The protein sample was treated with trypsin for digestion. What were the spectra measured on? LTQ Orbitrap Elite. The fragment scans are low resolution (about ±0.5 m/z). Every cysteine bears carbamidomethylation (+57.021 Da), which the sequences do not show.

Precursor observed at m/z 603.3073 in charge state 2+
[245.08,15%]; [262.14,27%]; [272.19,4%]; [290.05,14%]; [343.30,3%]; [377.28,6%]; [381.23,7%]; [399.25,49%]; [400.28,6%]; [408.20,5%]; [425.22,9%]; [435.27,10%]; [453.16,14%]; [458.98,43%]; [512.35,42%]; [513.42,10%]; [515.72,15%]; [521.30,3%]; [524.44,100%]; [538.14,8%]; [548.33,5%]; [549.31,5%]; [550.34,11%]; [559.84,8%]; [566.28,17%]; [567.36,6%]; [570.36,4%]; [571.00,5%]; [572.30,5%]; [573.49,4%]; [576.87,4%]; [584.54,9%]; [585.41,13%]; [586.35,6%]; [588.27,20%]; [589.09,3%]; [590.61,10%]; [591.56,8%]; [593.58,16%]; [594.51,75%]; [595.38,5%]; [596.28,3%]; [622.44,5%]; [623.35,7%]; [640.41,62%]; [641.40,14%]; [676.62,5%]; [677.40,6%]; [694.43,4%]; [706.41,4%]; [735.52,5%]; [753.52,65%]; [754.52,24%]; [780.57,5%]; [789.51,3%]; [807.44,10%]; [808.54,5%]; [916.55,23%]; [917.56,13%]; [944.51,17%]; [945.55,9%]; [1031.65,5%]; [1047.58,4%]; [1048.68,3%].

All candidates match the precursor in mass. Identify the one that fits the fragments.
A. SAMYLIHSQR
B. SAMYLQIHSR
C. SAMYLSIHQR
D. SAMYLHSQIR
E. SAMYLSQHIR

B, that is, SAMYLQIHSR.

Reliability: high, 99%
Peaks accounted for: y2-NH3 (245.08) | a3 or y2 (262.14) | b3-H2O (272.19) | b3 (290.05) | y6++ (377.28) | y3-H2O (381.23) | y3 (399.25) | y3 isotope (400.28) | a4 (425.22) | b4-H2O (435.27) | b4 (453.16) | y7++ (458.98) | y4 (512.35) | y4 isotope (513.42) | y8++ (524.44) | b5-H2O (548.33) | y9++ (559.84) | b5 (566.28) | b5 isotope (567.36) | parent-H2O++ (594.51) | y5-H2O (622.44) | y5-NH3 (623.35) | y5 (640.41) | y5 isotope (641.40) | b6-NH3 (677.40) | b6 (694.43) | y6-H2O (735.52) | y6 (753.52) | y6 isotope (754.52) | b7-H2O (789.51) | b7 (807.44) | b7 isotope (808.54) | y7 (916.55) | y7 isotope (917.56) | b8 (944.51) | b8 isotope (945.55) | b9 (1031.65) | y8 (1047.58)